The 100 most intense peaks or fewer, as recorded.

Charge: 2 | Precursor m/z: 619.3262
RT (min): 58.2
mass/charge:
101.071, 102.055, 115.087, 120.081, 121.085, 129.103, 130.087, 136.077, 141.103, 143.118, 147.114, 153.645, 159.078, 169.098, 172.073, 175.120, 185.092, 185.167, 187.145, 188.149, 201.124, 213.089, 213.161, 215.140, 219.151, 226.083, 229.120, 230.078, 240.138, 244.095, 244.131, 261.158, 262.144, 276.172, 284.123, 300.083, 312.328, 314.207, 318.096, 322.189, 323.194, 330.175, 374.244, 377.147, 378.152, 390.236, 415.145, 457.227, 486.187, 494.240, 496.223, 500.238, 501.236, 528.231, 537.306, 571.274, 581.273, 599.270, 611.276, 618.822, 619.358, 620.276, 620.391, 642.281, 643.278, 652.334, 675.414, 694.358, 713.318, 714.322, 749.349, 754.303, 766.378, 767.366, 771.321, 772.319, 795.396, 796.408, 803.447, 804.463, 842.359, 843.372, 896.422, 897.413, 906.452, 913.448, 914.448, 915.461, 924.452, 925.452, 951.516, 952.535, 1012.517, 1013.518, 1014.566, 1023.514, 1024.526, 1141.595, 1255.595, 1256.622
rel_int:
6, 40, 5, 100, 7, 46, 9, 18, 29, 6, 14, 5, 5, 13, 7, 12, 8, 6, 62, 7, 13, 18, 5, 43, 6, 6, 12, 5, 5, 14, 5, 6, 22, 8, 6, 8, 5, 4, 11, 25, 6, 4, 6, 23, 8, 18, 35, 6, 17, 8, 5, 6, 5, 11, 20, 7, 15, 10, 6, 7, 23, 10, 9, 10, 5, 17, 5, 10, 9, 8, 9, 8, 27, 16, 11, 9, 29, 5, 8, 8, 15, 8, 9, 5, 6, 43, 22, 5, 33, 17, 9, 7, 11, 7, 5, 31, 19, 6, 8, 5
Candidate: TLVETLSGDFR, 99%
Calculated mass: 1236.6350 Da
Error: +2.3 ppm
Matched intensity: 33%
Backbone bonds with an ion: 8 of 10
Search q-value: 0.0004
Protein match: Lipoyl synthase, mitochondrial (LIP5, P32875)
Position in protein: 251-261
Taxon: Saccharomyces cerevisiae
Residues the ladder does not order: T1-L2, G8-D9
Fragment assignments: 102.055 Imm-E, 120.081 Imm-F, 121.085 Imm-F M+1, 175.120 y1, 187.145 a2, 188.149 a2 M+1, 215.140 b2, 314.207 b3, 322.189 y2, 323.194 y2 M+1, 494.240 y4, 581.273 y5, 694.358 y6, 795.396 y7, 906.452 y8-18, 924.452 y8, 925.452 y8 M+1, 1023.514 y9

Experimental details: In terms of species, the sample is from Saccharomyces cerevisiae. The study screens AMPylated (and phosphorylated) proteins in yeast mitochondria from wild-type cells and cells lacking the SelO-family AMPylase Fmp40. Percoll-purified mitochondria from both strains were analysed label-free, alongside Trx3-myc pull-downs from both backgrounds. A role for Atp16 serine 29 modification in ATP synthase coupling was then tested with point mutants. Conditions of this sample: material: mitochondria; genotype: fmp40 deletion; method: Orbitrap Exploris 480, DDA positive mode. Digestion of the proteins employed trypsin. Ions fragmented via HCD.